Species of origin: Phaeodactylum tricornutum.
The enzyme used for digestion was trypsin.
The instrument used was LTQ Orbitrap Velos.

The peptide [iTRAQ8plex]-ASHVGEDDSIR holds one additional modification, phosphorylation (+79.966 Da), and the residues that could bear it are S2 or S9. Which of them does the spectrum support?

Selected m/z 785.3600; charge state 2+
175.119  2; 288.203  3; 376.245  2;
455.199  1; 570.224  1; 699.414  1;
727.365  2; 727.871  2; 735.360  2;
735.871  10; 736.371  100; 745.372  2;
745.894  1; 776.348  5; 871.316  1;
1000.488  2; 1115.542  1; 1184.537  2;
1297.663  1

The peptide is [iTRAQ8plex]-ASHVGEDDS[Phospho]IR; the site is S9. The modification must be on S9, not on S2, to fit y4 at 570.224, y7 at 871.316 and b7 at 1000.488.

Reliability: very strong
Peak annotations: 175.119 = y1 +R, 288.203 = y2 +I, 455.199 = y3 +S[Phospho], 570.224 = y4 +D, 871.316 = y7 +GED, 376.245 = b1 +[iTRAQ8plex]-A, 699.414 = b4 +SHV, 1000.488 = b7 +GED, 1115.542 = b8 +D, 1184.537 = b9-H3PO4, 736.371 = prec-H3PO4²⁺, 776.348 = prec-H2O²⁺